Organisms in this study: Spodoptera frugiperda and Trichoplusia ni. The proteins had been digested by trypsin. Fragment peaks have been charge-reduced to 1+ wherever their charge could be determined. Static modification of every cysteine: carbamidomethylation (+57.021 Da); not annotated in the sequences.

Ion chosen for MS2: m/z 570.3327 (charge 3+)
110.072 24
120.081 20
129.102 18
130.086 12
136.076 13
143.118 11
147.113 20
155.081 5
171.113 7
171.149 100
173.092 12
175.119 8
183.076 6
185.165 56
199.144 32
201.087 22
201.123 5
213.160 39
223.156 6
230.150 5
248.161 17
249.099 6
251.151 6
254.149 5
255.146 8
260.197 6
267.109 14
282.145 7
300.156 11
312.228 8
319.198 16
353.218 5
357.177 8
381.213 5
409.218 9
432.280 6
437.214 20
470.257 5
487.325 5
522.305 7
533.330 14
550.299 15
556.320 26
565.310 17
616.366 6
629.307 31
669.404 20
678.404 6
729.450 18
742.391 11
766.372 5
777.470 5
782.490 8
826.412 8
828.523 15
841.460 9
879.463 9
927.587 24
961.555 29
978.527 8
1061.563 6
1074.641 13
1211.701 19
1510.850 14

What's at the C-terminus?
Lysine, written K.

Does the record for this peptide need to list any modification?
No, none to report.

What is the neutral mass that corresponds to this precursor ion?
Neutral mass = 3 × (m/z − 1.00728) = 1707.976 Da.

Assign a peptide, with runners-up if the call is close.
* VVGIEHISELVTLATK, probability 99%

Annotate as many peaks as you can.
110.072 [immonium H] | 129.102 [y1-H2O] | 130.086 [y1-NH3] | 147.113 [y1] | 171.149 [a2] | 199.144 [b2] | 230.150 [y2-H2O] | 248.161 [y2] | 282.145 [int(GIE-H2O)] | 300.156 [int(GIE)] | 319.198 [y3] | 432.280 [y4] | 437.214 [int(GIEH)] | 533.330 [y5] | 961.555 [y9] | 1074.641 [y10] | 1211.701 [y11] | 1510.850 [y14]

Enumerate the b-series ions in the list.
b2.

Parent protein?
Protein-L-isoaspartate O-methyltransferase (LOC118265339, A0A9R0EH50, Spodoptera frugiperda), residues 106 to 121 (not unique: other genes encoding it, 1).

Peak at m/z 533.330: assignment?
Ion: y5. m/z: 533.330. Corresponds to the last 5 residues (TLATK), charge 1+.